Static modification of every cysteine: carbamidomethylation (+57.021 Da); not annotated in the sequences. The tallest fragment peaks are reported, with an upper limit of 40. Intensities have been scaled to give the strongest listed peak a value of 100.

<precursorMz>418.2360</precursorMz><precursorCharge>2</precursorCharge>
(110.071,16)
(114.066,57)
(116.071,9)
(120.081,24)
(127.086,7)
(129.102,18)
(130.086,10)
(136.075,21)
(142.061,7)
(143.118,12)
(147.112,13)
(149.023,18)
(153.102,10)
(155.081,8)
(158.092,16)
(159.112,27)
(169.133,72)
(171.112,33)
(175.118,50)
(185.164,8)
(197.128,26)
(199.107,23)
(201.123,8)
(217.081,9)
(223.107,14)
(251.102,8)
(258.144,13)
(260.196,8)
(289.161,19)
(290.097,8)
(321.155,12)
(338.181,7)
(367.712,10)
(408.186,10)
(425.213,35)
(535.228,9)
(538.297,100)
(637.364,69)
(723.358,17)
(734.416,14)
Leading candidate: TPVLSYR
Assignment confidence: almost certain
Modifications: none; Error: -3.0 ppm; Share of listed intensity explained: 62%; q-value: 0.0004; Source protein: Alpha-1B-glycoprotein (A1bg, Q9EPH1); Taxon: Rattus norvegicus; Measured neutral mass: 834.457 Da; Peptide ends: one end was not made by the enzyme; Residues whose order the peaks leave open: none
Peak annotations: Y immonium (136.075); y1-NH3+ (158.092); int PV-CO (169.133); a2+ (171.112); y1+ (175.118); int PV (197.128); b2+ (199.107); int LS (201.123); int SY-CO (223.107); int SY (251.102); y2-NH3+ (321.155); y2+ (338.181); y6++ (367.712); y3-NH3+ (408.186); y3+ (425.213); y4+ (538.297); y5+ (637.364); y6+ (734.416)

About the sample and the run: The sample under study is from Rattus norvegicus. Conditions of this sample: method: nanoLC-MS/MS, data-dependent acquisition, label-free. Protease: trypsin.